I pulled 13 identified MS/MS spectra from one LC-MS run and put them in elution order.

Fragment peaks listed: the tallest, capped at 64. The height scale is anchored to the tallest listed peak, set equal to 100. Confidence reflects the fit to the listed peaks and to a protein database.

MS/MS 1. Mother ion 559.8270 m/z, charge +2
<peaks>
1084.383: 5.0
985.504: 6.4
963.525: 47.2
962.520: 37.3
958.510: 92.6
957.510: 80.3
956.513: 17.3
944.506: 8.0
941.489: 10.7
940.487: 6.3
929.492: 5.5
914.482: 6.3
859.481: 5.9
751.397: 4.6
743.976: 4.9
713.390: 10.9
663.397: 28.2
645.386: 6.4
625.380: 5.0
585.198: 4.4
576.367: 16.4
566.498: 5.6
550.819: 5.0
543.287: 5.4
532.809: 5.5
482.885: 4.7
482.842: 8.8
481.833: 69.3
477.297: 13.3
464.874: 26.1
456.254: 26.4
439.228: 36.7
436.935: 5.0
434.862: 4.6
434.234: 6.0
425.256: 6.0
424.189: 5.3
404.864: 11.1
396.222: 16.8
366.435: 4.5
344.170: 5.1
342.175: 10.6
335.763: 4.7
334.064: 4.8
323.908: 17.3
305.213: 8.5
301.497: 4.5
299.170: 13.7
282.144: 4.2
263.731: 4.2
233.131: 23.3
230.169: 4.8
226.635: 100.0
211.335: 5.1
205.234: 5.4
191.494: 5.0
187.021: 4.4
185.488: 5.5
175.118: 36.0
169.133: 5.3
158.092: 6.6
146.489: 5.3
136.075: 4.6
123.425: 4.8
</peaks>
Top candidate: [+304.2071]-TAVSPPSR, probability 0.98
PTMs: a TMTpro tag on the N-terminus
Error: -1.9 ppm
Share of listed intensity explained: 22%
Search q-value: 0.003
Fragment assignments: y1 +R = 175.118, y4 +PPS = 456.254, y5 +S = 543.287, y7 +AV = 713.390, b2 +[+304.2071]-TA = 477.297, b3 +V = 576.367, b4 +S = 663.397, y1-17 = 158.092, y3-17 = 342.175, y4-17 = 439.228, b4-18 = 645.386, precursor-18(2+) = 550.819, SPP internal = 282.144, cleaved tag = 305.213

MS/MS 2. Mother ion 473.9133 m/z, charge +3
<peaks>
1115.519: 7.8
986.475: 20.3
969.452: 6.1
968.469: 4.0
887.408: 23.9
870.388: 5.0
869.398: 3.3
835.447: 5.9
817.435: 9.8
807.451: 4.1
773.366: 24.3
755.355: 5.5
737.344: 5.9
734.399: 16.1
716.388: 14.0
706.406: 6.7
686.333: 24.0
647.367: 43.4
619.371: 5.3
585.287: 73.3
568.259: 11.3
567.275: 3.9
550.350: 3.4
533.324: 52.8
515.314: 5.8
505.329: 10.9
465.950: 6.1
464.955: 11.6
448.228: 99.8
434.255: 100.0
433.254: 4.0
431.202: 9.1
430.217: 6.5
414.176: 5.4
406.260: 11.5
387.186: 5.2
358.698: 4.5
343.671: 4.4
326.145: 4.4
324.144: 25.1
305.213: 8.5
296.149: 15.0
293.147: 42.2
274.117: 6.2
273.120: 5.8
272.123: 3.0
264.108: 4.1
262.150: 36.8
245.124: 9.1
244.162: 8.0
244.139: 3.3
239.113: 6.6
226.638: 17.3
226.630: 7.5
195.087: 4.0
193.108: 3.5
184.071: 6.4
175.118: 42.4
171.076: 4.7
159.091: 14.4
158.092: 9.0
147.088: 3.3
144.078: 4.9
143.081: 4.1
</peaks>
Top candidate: [+304.2071]-EVNSTHWSR, probability 0.99
PTMs: a TMTpro tag on the N-terminus
Error: -3.3 ppm
Share of listed intensity explained: 87%
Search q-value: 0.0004
Fragment assignments: y1 +R = 175.118, y2 +S = 262.150, y3 +W = 448.228, y4 +H = 585.287, y4(2+) = 293.147, y5 +T = 686.333, y5(2+) = 343.671, y6 +S = 773.366, y6(2+) = 387.186, y7 +N = 887.408, y8 +V = 986.475, b1 +[+304.2071]-E = 434.255, b2 +V = 533.324, b3 +N = 647.367, b4 +S = 734.399, b5 +T = 835.447, y1-17 = 158.092, y2-18 = 244.139, y2-17 = 245.124, y3-18 = 430.217, y3-17 = 431.202, y4-18 = 567.275, y4-17 = 568.259, y6-18 = 755.355, y7-18 = 869.398, y7-17 = 870.388, y8-18 = 968.469, y8-17 = 969.452, b2-18 = 515.314, b4-18 = 716.388, b5-18 = 817.435, a1 = 406.260, a2 = 505.329, a3 = 619.371, a4 = 706.406, a5 = 807.451, TH internal = 239.113, WS internal = 274.117, HW-28 internal = 296.149, HW internal = 324.144, STH internal = 326.145, W immonium = 159.091, cleaved tag = 305.213

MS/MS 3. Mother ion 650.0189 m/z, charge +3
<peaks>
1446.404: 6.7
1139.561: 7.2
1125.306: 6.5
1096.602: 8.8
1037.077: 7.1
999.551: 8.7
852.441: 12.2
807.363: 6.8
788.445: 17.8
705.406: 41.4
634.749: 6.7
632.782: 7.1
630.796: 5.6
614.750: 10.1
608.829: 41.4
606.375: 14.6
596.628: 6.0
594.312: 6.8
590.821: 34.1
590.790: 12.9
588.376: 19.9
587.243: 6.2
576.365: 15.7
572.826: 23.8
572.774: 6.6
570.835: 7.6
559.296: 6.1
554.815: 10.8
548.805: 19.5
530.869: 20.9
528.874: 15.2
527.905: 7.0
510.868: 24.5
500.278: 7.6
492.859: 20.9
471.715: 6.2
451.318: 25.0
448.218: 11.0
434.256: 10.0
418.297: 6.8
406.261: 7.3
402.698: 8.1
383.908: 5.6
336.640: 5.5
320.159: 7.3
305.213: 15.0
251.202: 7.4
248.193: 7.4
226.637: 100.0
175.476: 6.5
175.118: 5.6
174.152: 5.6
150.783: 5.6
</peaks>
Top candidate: [+304.2071]-TVAEM[+15.9949]PPAQDHK[+304.2071], probability 0.99
PTMs: a TMTpro tag on the N-terminus, oxidation on M5 and a TMTpro tag on K12
Error: -1.7 ppm
Share of listed intensity explained: 27%
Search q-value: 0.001
Fragment assignments: y1 +K[+304.2071] = 451.318, y2 +H = 588.376, y6 = 999.551, y6(2+) = 500.278, y7 +P = 1096.602, y7(2+) = 548.805, b1 +[+304.2071]-T = 406.261, b3 +VA = 576.365, b4 +E = 705.406, b5 +M[+15.9949] = 852.441, b5-64 = 788.445, cleaved tag = 305.213

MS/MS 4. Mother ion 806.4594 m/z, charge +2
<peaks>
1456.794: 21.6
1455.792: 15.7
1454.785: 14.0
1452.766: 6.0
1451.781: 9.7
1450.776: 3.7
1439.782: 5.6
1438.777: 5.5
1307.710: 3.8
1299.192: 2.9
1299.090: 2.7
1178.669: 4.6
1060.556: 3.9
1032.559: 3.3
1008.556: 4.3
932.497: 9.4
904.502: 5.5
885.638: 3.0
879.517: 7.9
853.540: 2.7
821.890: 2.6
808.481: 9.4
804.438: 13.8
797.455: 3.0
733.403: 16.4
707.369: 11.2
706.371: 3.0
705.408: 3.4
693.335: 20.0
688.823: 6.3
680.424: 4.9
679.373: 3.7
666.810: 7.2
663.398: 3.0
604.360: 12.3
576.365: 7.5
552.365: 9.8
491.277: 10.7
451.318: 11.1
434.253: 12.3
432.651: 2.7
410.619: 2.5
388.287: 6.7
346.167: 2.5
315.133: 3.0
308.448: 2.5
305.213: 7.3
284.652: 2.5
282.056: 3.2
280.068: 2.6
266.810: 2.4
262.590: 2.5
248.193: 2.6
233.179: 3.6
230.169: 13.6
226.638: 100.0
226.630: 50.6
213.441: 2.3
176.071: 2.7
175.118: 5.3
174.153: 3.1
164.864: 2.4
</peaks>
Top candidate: [+304.2071]-EGLEAQQTK[+304.2071], probability 0.99
PTMs: a TMTpro tag on the N-terminus and a TMTpro tag on K9
Error: -5.1 ppm
Share of listed intensity explained: 31%
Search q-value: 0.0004
Fragment assignments: y1 +K[+304.2071] = 451.318, y2 +T = 552.365, y3 +Q = 680.424, y4 +Q = 808.481, y5 +A = 879.517, y6 +E = 1008.556, y8 +GL = 1178.669, b1 +[+304.2071]-E = 434.253, b2 +G = 491.277, b3 +L = 604.360, b4 +E = 733.403, b5 +A = 804.438, b6 +Q = 932.497, b7 +Q = 1060.556, y3-17 = 663.398, a3 = 576.365, a4 = 705.408, a6 = 904.502, a7 = 1032.559, precursor-18(2+) = 797.455, cleaved tag = 305.213

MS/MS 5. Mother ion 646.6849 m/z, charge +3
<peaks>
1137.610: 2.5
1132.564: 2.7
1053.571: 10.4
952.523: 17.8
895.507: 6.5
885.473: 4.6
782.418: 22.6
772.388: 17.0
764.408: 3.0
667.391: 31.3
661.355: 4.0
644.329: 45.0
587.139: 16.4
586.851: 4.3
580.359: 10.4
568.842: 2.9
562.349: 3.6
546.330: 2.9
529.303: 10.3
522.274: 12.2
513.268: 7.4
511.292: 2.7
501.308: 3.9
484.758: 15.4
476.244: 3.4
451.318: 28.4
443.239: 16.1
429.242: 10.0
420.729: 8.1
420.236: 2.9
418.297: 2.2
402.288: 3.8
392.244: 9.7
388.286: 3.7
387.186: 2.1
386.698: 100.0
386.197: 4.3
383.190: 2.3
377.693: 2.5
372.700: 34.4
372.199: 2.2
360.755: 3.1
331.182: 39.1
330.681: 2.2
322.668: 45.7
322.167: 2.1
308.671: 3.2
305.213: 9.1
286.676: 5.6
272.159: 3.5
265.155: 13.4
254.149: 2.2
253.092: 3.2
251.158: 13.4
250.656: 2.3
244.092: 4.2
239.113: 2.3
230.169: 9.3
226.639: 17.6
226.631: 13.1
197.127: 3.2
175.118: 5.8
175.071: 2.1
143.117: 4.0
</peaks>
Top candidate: [+304.2071]-SHDQLTGLDSEK[+304.2071], probability 0.99
PTMs: a TMTpro tag on the N-terminus and a TMTpro tag on K12
Error: -1.2 ppm
Share of listed intensity explained: 66%
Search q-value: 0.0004
Fragment assignments: y1 +K[+304.2071] = 451.318, y2 +E = 580.359, y3 +S = 667.391, y4 +D = 782.418, y5 +L = 895.507, y6 +G = 952.523, y7 +T = 1053.571, b1 +[+304.2071]-S = 392.244, b2 +H = 529.303, b2(2+) = 265.155, b3 +D = 644.329, b3(2+) = 322.668, b4 +Q = 772.388, b4(2+) = 386.698, b5 +L = 885.473, b5(2+) = 443.239, b7(2+) +TG = 522.274, y2-18 = 562.349, y4-18 = 764.408, b2-18 = 511.292, b4-18(2+) = 377.693, b6-18(2+) = 484.758, b7-18(2+) = 513.268, a2 = 501.308, DQ internal = 244.092, HD internal = 253.092, LTG-18 internal = 254.149, LTG internal = 272.159, TGLD internal = 387.186, cleaved tag = 305.213

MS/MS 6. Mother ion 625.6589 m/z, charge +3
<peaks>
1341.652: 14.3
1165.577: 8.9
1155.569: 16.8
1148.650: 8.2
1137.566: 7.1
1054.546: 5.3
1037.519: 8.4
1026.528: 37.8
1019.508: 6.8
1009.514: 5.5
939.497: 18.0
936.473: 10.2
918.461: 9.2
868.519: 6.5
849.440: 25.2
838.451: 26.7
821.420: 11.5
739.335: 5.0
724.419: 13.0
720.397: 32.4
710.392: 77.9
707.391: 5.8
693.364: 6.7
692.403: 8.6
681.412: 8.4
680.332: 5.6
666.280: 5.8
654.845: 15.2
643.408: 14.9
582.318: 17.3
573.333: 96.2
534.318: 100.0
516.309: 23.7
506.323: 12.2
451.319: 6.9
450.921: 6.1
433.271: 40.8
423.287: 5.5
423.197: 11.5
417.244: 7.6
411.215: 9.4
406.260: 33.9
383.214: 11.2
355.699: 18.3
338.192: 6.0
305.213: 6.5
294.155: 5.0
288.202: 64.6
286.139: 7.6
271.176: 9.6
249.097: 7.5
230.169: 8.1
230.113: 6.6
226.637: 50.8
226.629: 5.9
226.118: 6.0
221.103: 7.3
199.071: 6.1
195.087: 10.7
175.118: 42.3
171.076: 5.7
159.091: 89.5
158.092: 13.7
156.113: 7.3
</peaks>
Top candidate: [+304.2071]-TQWESTQHGVELR, probability 0.99
PTMs: a TMTpro tag on the N-terminus
Error: -3.1 ppm
Share of listed intensity explained: 76%
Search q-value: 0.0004
Fragment assignments: y1 +R = 175.118, y2 +L = 288.202, y3 +E = 417.244, y4 +V = 516.309, y5 +G = 573.333, y6 +H = 710.392, y6(2+) = 355.699, y7 +Q = 838.451, y8 +T = 939.497, y9 +S = 1026.528, y10 +E = 1155.569, y11 +W = 1341.652, b1 +[+304.2071]-T = 406.260, b2 +Q = 534.318, b3 +W = 720.397, b4 +E = 849.440, b5 +S = 936.473, b6 +T = 1037.519, b7 +Q = 1165.577, b9(2+) +HG = 680.332, y1-17 = 158.092, y2-17 = 271.176, y6-17 = 693.364, y7-17 = 821.420, y7-17(2+) = 411.215, y10-18 = 1137.566, b5-18 = 918.461, b6-18 = 1019.508, a2 = 506.323, a3 = 692.403, HG internal = 195.087, TQ internal = 230.113, GVE internal = 286.139, HGV internal = 294.155, HGVE internal = 423.197, W immonium = 159.091, cleaved tag = 305.213

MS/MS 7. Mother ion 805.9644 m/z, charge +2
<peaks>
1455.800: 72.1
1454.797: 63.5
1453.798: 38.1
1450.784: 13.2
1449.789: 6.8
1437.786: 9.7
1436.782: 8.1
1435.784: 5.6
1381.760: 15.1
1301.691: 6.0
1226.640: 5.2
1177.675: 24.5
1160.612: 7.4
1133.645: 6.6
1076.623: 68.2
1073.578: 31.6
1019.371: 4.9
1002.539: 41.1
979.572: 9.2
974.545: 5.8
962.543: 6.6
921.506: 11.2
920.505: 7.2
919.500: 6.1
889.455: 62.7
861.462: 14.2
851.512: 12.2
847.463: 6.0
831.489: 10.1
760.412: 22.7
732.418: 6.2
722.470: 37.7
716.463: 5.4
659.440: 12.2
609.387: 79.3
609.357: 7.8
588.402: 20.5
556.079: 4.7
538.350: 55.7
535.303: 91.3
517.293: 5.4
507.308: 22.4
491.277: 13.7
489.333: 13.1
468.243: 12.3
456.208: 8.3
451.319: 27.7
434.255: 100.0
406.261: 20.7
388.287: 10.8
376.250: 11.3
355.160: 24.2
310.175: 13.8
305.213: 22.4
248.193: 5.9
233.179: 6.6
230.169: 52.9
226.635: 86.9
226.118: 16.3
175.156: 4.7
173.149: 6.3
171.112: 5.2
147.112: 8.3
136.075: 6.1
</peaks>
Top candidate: [+304.2071]-ETPQEIASK[+304.2071], probability 0.99
PTMs: a TMTpro tag on the N-terminus and a TMTpro tag on K9
Error: -1.9 ppm
Share of listed intensity explained: 59%
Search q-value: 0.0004
Fragment assignments: y1 +K[+304.2071] = 451.319, y2 +S = 538.350, y3 +A = 609.387, y4 +I = 722.470, y5 +E = 851.512, y6 +Q = 979.572, y7 +P = 1076.623, y8 +T = 1177.675, b1 +[+304.2071]-E = 434.255, b2 +T = 535.303, b4 +PQ = 760.412, b5 +E = 889.455, b6 +I = 1002.539, b7 +A = 1073.578, b8 +S = 1160.612, y6-17 = 962.543, b2-18 = 517.293, a1 = 406.261, a2 = 507.308, a4 = 732.418, a5 = 861.462, a6 = 974.545, PQ internal = 226.118, PQE internal = 355.160, TPQE internal = 456.208, PQEI internal = 468.243, cleaved tag = 305.213

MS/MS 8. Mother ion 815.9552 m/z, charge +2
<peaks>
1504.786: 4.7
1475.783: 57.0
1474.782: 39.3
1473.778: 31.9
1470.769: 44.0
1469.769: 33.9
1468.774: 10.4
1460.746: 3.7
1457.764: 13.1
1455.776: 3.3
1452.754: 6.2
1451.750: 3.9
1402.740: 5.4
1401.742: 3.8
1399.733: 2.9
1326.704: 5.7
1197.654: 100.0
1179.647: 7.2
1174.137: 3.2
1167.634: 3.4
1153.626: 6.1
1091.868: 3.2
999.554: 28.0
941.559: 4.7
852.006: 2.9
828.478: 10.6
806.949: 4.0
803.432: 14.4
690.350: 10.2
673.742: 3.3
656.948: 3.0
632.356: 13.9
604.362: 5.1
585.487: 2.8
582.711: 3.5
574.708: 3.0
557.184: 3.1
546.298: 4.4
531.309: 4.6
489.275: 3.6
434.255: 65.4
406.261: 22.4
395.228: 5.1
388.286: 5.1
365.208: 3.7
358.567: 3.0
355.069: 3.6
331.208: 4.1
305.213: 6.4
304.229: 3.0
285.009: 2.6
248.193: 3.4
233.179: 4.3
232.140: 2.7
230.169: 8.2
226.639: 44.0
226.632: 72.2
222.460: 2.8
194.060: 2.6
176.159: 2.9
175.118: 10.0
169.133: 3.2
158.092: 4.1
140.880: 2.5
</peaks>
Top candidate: [+304.2071]-EPTPVLGSGASVGR, probability 0.99
PTMs: a TMTpro tag on the N-terminus
Error: -3.2 ppm
Share of listed intensity explained: 41%
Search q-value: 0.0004
Fragment assignments: y1 +R = 175.118, y2 +G = 232.140, y3 +V = 331.208, y5 +AS = 489.275, y6 +G = 546.298, y8 +GS = 690.350, y9 +L = 803.432, y11 +PV = 999.554, y13 +PT = 1197.654, b1 +[+304.2071]-E = 434.255, b2 +P = 531.309, b3 +T = 632.356, b5 +PV = 828.478, b6 +L = 941.559, y1-17 = 158.092, y13-18 = 1179.647, a1 = 406.261, a3 = 604.362, precursor-18(2+) = 806.949, PTPV internal = 395.228, cleaved tag = 305.213

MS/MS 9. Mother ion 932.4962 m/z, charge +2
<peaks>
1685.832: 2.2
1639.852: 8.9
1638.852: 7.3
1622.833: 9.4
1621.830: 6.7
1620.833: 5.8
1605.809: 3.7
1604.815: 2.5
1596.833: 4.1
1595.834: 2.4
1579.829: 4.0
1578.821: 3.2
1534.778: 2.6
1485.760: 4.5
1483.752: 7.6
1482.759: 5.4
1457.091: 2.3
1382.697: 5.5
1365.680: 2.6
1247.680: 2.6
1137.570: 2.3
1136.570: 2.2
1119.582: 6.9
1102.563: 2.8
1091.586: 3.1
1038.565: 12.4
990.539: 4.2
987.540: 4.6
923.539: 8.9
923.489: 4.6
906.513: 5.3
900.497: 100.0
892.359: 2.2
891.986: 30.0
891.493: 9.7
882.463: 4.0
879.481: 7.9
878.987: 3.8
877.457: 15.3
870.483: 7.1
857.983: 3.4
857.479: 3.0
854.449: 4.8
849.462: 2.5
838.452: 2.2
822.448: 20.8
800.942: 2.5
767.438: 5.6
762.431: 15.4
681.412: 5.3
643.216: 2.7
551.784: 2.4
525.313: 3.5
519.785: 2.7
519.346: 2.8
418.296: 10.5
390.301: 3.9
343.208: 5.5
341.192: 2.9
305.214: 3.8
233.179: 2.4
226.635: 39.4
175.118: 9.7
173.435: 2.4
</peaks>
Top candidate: [+304.2071]-LTQDDLEM[+15.9949]VRPAR, probability 0.99
PTMs: a TMTpro tag on the N-terminus and oxidation on M8
Error: -3.6 ppm
Share of listed intensity explained: 48%
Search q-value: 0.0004
Fragment assignments: y1 +R = 175.118, y3 +PA = 343.208, y8 = 987.540, y9 +D = 1102.563, y9(2+) = 551.784, b1 +[+304.2071]-L = 418.296, b2 +T = 519.346, b4 +QD = 762.431, b5 +D = 877.457, b6 +L = 990.539, b7 +E = 1119.582, b9 +M[+15.9949]V = 1365.680, y6-64 = 681.412, y8-64 = 923.539, y9-64 = 1038.565, y9-64(2+) = 519.785, y12-64 = 1382.697, a1 = 390.301, a5 = 849.462, a7 = 1091.586, precursor-64(2+) = 900.497, precursor-18(2+) = 923.489, cleaved tag = 305.214

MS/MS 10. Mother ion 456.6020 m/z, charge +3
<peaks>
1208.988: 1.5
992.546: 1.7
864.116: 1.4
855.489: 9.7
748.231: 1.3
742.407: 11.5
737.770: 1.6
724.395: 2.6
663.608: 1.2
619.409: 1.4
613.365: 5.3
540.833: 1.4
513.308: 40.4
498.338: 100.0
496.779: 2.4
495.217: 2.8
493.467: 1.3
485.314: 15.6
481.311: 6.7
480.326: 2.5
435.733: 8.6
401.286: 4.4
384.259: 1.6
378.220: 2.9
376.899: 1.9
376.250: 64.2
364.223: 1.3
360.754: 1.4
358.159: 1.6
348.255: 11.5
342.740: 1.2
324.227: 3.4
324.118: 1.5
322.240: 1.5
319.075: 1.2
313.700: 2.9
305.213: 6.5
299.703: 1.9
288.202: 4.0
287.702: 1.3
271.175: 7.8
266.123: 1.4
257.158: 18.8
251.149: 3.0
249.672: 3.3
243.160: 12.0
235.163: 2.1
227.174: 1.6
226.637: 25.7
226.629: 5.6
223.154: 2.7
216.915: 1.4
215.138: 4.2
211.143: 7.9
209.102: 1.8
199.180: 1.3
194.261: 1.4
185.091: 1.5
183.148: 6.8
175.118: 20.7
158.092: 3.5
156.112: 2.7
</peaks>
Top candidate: [+304.2071]-AHLEDPLLR, probability 0.99
PTMs: a TMTpro tag on the N-terminus
Error: -3.8 ppm
Share of listed intensity explained: 82%
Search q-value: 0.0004
Fragment assignments: y1 +R = 175.118, y2 +L = 288.202, y3 +L = 401.286, y4 +P = 498.338, y4(2+) = 249.672, y5 +D = 613.365, y6 +E = 742.407, y7 +L = 855.489, y8 +H = 992.546, y8(2+) = 496.779, b1 +[+304.2071]-A = 376.250, b2 +H = 513.308, b2(2+) = 257.158, b3(2+) +L = 313.700, b4(2+) +E = 378.220, b5(2+) +D = 435.733, y1-17 = 158.092, y2-17 = 271.175, y3-17 = 384.259, y4-18 = 480.326, y4-17 = 481.311, y6-18 = 724.395, a1 = 348.255, a2 = 485.314, PL-28 internal = 183.148, LL-28 internal = 199.180, PL internal = 211.143, HL-28 internal = 223.154, LL internal = 227.174, HL internal = 251.149, PLL internal = 324.227, LED internal = 358.159, HLED internal = 495.217, cleaved tag = 305.213

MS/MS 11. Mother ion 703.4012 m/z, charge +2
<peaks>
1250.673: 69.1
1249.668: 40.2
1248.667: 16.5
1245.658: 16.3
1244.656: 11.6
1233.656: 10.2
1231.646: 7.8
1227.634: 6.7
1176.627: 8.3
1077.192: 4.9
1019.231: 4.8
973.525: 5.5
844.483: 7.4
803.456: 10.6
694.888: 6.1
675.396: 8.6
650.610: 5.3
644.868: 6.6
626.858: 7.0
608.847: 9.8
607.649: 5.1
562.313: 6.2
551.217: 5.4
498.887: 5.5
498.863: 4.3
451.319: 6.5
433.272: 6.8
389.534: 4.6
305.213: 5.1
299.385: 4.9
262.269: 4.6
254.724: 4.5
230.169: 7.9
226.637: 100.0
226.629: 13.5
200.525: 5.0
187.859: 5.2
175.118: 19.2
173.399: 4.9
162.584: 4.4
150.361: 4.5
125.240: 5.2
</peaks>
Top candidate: [+304.2071]-QELQVLSER, probability 0.90
PTMs: a TMTpro tag on the N-terminus
Error: -1.3 ppm
Share of listed intensity explained: 15%
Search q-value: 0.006
Fragment assignments: y1 +R = 175.118, y7 = 844.483, y8 +E = 973.525, b1 +[+304.2071]-Q = 433.272, b2 +E = 562.313, b3 +L = 675.396, b4 +Q = 803.456, precursor-17(2+) = 694.888, cleaved tag = 305.213

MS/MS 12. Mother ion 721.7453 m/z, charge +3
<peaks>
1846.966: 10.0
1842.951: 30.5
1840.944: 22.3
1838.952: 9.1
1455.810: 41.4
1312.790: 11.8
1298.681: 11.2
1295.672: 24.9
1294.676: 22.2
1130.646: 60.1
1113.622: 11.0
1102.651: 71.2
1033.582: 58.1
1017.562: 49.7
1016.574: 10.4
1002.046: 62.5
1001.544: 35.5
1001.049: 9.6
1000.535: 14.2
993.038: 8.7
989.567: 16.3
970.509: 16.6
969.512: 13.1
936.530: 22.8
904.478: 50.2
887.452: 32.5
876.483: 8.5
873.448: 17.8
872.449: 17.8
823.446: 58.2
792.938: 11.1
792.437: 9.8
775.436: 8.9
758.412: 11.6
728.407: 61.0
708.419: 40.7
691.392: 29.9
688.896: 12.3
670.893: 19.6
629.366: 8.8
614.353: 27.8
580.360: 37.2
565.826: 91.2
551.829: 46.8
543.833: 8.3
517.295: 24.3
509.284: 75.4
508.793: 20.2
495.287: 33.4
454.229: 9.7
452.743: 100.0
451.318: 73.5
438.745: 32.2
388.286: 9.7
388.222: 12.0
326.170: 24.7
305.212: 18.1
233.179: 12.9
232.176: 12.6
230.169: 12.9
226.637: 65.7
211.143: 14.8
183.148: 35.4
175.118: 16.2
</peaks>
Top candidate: [+304.2071]-GRQEEILPLDQEK[+304.2071], probability 0.99
PTMs: a TMTpro tag on the N-terminus and a TMTpro tag on K13
Error: -2.4 ppm
Share of listed intensity explained: 67%
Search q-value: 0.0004
Fragment assignments: y1 +K[+304.2071] = 451.318, y2 +E = 580.360, y3 +Q = 708.419, y4 +D = 823.446, y5 +L = 936.530, y6 +P = 1033.582, y6(2+) = 517.295, b4 = 775.436, b4(2+) = 388.222, b5 +E = 904.478, b5(2+) = 452.743, b6 +I = 1017.562, b6(2+) = 509.284, b7 +L = 1130.646, b7(2+) = 565.826, b8(2+) +P = 614.353, b9(2+) +L = 670.893, b10 +D = 1455.810, b10(2+) = 728.407, b11(2+) +Q = 792.437, y3-17 = 691.392, b3-17 = 629.366, b4-17 = 758.412, b5-17 = 887.452, b6-17 = 1000.535, b7-17 = 1113.622, a5 = 876.483, a6 = 989.567, a7 = 1102.651, LP-28 internal = 183.148, LP internal = 211.143, PLD internal = 326.170, PLDQ internal = 454.229, cleaved tag = 305.212, b11(2+) M+1 = 792.938

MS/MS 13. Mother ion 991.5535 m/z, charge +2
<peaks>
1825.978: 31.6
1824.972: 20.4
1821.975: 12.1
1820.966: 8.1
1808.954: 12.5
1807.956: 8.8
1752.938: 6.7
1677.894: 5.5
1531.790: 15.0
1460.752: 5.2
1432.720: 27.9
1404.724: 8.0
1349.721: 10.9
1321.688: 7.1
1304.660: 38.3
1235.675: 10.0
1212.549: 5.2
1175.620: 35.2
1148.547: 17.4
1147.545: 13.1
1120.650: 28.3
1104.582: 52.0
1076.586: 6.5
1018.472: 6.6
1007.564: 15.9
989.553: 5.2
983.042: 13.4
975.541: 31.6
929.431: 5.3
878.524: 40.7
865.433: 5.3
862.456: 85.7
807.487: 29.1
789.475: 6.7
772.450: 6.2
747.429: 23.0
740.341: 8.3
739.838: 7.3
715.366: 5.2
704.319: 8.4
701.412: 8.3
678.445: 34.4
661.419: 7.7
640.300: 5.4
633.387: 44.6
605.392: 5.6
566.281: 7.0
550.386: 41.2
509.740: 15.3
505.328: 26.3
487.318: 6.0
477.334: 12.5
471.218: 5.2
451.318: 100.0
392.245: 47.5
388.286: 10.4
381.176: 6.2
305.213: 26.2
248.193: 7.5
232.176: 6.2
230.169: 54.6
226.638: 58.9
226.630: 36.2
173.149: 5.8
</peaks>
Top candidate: [+304.2071]-SLQNDLEAEQVK[+304.2071], probability 0.99
PTMs: a TMTpro tag on the N-terminus and a TMTpro tag on K12
Error: -2.7 ppm
Share of listed intensity explained: 67%
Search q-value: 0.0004
Fragment assignments: y1 +K[+304.2071] = 451.318, y2 +V = 550.386, y3 +Q = 678.445, y4 +E = 807.487, y5 +A = 878.524, y6 +E = 1007.564, y7 +L = 1120.650, y8 +D = 1235.675, y9 +N = 1349.721, b1 +[+304.2071]-S = 392.245, b2 +L = 505.328, b3 +Q = 633.387, b4 +N = 747.429, b5 +D = 862.456, b6 +L = 975.541, b7 +E = 1104.582, b8 +A = 1175.620, b9 +E = 1304.660, b10 +Q = 1432.720, b11 +V = 1531.790, y3-17 = 661.419, y4-18 = 789.475, y6-18 = 989.553, y10-17 = 1460.752, b2-18 = 487.318, a2 = 477.334, a3 = 605.392, a7 = 1076.586, a10 = 1404.724, precursor-17(2+) = 983.042, LQND internal = 471.218, cleaved tag = 305.213

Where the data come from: In terms of species, the sample is from Mus musculus. Conditions of this sample: run type: fraction series; material: soleus muscle; fraction: 54. Enzyme: trypsin. Note that the data were acquired on Orbitrap Exploris 480 with HCD fragmentation.